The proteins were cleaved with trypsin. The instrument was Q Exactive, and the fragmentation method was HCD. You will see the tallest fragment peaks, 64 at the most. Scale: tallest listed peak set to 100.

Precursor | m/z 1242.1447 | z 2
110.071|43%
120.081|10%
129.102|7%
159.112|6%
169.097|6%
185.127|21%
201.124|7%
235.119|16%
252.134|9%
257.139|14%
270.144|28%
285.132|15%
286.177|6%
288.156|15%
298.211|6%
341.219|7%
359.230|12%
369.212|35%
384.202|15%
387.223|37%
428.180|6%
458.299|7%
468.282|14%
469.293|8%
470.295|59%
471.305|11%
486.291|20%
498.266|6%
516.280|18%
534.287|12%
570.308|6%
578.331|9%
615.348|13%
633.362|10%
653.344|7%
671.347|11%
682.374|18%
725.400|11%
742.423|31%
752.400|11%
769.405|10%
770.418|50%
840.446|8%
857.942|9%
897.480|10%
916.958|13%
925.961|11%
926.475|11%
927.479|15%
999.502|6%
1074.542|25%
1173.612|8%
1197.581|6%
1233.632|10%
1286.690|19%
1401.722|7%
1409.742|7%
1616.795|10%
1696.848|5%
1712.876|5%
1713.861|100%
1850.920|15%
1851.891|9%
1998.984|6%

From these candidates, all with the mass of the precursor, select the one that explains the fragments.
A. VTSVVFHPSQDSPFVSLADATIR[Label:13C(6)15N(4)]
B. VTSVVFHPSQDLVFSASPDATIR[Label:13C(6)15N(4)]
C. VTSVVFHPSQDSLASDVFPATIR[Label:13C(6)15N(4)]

VTSVVFHPSQDLVFSASPDATIR[Label:13C(6)15N(4)], listed as B. Matched b and y fragment ions: 18 for A, 25 for B and 17 for C.

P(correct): 99%
Fragment ions:
- immonium H, 110.071
- immonium F, 120.081
- y1, 185.127
- b2, 201.124
- internal HP, 235.119
- internal FH-28, 257.139
- b3-18, 270.144
- internal FH, 285.132
- internal SVV, 286.177
- b3, 288.156
- y2, 298.211
- a4, 359.230
- b4-18, 369.212
- internal VFH, 384.202
- b4, 387.223
- internal PSQD, 428.180
- a5, 458.299
- b5-18, 468.282
- y4, 470.295
- b5, 486.291
- b6-18, 615.348
- b6, 633.362
- y6, 682.374
- a7, 742.423
- b7-18, 752.400
- y7, 769.405
- b7, 770.418
- y8, 840.446
- b16^2, 857.942
- y17-18^2, 916.958
- y17^2, 925.961
- y9, 927.479
- y18^2, 999.502
- y10, 1074.542
- y11, 1173.612
- b11, 1197.581
- p-17^2, 1233.632
- y12, 1286.690
- y13, 1401.722
- b13, 1409.742
- y15, 1616.795
- b16-18, 1696.848
- y16, 1713.861
- y17, 1850.920